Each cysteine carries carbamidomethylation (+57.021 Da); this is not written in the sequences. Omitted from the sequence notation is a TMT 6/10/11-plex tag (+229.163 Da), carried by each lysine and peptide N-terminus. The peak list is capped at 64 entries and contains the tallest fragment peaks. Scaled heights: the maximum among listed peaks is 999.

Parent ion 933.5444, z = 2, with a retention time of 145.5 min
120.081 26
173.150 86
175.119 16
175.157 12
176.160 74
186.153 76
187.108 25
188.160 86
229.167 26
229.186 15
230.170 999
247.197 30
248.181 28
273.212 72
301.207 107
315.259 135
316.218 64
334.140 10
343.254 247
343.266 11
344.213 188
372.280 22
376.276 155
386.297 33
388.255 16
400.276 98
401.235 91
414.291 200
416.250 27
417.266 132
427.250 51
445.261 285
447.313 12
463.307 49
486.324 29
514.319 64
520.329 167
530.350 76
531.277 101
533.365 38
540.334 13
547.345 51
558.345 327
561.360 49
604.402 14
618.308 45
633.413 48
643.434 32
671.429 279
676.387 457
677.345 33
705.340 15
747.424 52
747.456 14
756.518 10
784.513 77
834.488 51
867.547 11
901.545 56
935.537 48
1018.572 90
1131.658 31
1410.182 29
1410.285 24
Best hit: NTLLIM(+15.99)TSNIGSK (very high, 99%)
PTMs: oxidation on M6
Calculated mass: 1865.0698 Da
Precursor mass error: +2.4 ppm
Share of listed intensity explained: 56%
Cleavages seen: 12 of 12
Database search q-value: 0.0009
From protein: Clp protease ATP binding subunit (clpC, Q4G3D0)
Taxon: Emiliania huxleyi
Precursor neutral mass: 1865.074 Da
Marked peaks: 376.276 (y1+) | 463.307 (y2+) | 520.329 (y3+) | 633.413 (y4+) | 747.456 (y5+) | 834.488 (y6+) | 935.537 (y7+) | 344.213 (b1+) | 445.261 (b2+) | 558.345 (b3+) | 671.429 (b4+) | 784.513 (b5+) | 1018.572 (y8-CH4SO+) | 1131.658 (y9-CH4SO+) | 427.250 (b2-H2O+) | 540.334 (b3-H2O+) | 867.547 (b6-CH4SO+) | 316.218 (a1+) | 417.266 (a2+) | 530.350 (a3+) | 643.434 (a4+) | 756.518 (a5+) | 901.545 (prec-CH4SO++) | 230.170 (intact tag)

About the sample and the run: This sample is of Emiliania huxleyi origin. Digest: trypsin. MS2 spectra: HCD, acquired on Q Exactive HF.